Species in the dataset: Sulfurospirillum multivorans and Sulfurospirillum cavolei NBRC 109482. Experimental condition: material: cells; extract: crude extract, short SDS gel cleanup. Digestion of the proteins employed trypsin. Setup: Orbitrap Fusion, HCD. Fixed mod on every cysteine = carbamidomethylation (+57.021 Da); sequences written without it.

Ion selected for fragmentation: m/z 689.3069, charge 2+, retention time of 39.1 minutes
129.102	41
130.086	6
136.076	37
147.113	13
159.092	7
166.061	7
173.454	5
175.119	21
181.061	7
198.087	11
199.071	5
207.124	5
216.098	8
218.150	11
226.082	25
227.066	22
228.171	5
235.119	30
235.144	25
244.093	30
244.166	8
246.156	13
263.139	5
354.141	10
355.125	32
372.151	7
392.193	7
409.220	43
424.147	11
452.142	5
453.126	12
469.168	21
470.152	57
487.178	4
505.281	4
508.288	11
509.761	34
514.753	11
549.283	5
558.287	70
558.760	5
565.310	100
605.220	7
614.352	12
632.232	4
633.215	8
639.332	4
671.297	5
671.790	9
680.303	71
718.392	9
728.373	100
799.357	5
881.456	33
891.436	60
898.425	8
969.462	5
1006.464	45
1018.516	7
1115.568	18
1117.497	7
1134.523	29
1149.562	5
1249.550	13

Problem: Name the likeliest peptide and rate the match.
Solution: {"QDQDYYGVYAR": "99%"}

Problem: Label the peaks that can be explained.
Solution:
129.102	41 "?"
130.086	6 "?"
136.076	37 "immonium Y"
147.113	13 "?"
159.092	7 "?"
166.061	7 "?"
173.454	5 "?"
175.119	21 "y1"
181.061	7 "?"
198.087	11 "?"
199.071	5 "?"
207.124	5 "?"
216.098	8 "a2"
218.150	11 "?"
226.082	25 "b2-H2O"
227.066	22 "b2-NH3"
228.171	5 "?"
235.119	30 "?"
235.144	25 "?"
244.093	30 "b2"
244.166	8 "?"
246.156	13 "y2"
263.139	5 "?"
354.141	10 "b3-H2O"
355.125	32 "b3-NH3"
372.151	7 "b3"
392.193	7 "y3-NH3"
409.220	43 "y3"
424.147	11 "?"
452.142	5 "?"
453.126	12 "?"
469.168	21 "b4-H2O"
470.152	57 "b4-NH3"
487.178	4 "b4"
505.281	4 "?"
508.288	11 "y4"
509.761	34 "?"
514.753	11 "?"
549.283	5 "?"
558.287	70 "?"
558.760	5 "y9-H2O^2"
565.310	100 "y5"
605.220	7 "?"
614.352	12 "?"
632.232	4 "b5-H2O"
633.215	8 "b5-NH3"
639.332	4 "?"
671.297	5 "?"
671.790	9 "?"
680.303	71 "p-H2O^2"
718.392	9 "?"
728.373	100 "y6"
799.357	5 "?"
881.456	33 "?"
891.436	60 "y7"
898.425	8 "?"
969.462	5 "?"
1006.464	45 "y8"
1018.516	7 "?"
1115.568	18 "?"
1117.497	7 "y9-NH3"
1134.523	29 "y9"
1149.562	5 "?"
1249.550	13 "y10"
Probably co-isolated: YVPHYNVMGVAK, 2+, precursor 689.35. Ions: 147.113 y1, 218.150 y2, 263.139 b2, 505.281 y5, 718.392 y7, 881.456 y8, 1018.516 y9, 1115.568 y10